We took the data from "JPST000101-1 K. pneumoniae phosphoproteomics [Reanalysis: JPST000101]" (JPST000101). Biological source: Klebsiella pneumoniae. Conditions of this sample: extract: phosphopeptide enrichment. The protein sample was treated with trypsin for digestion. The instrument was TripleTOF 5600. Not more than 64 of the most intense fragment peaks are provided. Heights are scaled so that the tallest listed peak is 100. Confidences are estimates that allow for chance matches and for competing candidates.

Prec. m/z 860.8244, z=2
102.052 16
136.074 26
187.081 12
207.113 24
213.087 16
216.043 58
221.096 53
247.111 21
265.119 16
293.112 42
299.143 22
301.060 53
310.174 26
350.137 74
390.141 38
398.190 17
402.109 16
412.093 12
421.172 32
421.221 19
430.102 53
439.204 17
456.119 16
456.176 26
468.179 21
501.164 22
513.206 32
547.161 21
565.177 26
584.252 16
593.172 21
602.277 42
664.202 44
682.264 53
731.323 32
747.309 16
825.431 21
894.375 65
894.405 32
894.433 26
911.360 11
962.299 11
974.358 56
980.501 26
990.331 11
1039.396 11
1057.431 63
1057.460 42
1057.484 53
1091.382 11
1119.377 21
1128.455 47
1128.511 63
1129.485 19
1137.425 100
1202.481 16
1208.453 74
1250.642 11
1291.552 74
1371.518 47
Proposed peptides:
1. Y[+79.9663]GEYAYYEYEYK, good
2. YGEYAYY[+79.9663]EYEYK, speculative
Too few site-determining ions to place the modification firmly.
Modified residues: phosphorylation on Y1
Calculated mass: 1719.6382 Da
Precursor error: -2.3 ppm
Matched intensity: 41%
Backbone bonds with an ion: 8 of 11
Neutral mass: 1719.634 Da
Stretches of unproven order: Y1-G2, Y9-E10, Y11-K12
Ions assigned (best match):
* 310.174 = y2
* 602.277 = y4
* 731.323 = y5
* 894.375 = y6
* 1057.460 = y7
* 1128.511 = y8
* 1291.552 = y9
* 301.060 = b2
* 430.102 = b3
* 593.172 = b4
* 664.202 = b5
* 990.331 = b7
* 1119.377 = b8
* 412.093 = b3-18
* 216.043 = a1
* 402.109 = a3
* 1091.382 = a8
* 350.137 = GEY internal
* 421.172 = GEYA internal
* 456.176 = YYE internal
* 136.074 = Imm-Y